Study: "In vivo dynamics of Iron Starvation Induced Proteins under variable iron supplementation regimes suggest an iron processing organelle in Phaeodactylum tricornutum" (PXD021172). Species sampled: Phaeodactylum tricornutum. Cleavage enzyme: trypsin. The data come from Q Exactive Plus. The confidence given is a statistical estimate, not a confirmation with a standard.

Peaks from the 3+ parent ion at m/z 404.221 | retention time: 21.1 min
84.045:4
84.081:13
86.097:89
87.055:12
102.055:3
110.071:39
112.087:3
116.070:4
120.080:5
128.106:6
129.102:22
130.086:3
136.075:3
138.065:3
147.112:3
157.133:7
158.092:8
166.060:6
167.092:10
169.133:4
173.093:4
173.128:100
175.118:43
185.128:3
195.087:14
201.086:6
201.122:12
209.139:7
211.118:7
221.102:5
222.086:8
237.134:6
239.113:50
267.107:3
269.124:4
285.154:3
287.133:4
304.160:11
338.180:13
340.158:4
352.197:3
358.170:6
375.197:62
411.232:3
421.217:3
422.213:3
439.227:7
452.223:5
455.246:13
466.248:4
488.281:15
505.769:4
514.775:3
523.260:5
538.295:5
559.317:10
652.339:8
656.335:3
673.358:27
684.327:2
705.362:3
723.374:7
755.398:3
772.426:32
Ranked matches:
  SLTHVNALAER, probability 0.90
PTMs: none | Formula: C51H87N17O17 | Theoretical neutral mass: 1209.6466 Da | Matched intensity: 83% | Backbone bonds with an ion: 9 of 10 | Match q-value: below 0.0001 | Species: Phaeodactylum tricornutum | Order taken from the database: S1-L2
Marked peaks: y1 175.118, y2 304.160, y3 375.197, y4 488.281, y5 559.317, y6 673.358, y7 772.426, y8²⁺ 455.246, y9²⁺ 505.769, b2 201.122, b4 439.227, b5 538.295, b6 652.339, b7 723.374, y1-NH3 158.092, y2-NH3 287.133, y3-NH3 358.170, y6-NH3 656.335, y7-NH3 755.398, b4-H2O 421.217, b7-H2O 705.362, a2 173.128, a4 411.232, internal-AL-CO 157.133, internal-AL 185.128, internal-AE 201.086, internal-HV-CO 209.139, internal-TH-CO 211.118, internal-TH-H2O 221.102, internal-HV 237.134, internal-TH 239.113, internal-VNA 285.154, internal-THV 338.180, internal-LTH 352.197, internal-HVNA 422.213, internal-THVN 452.223, imm E-H2O 84.045, imm L/I 86.097, imm N 87.055, imm E 102.055, imm H 110.071, imm R-NH3 112.087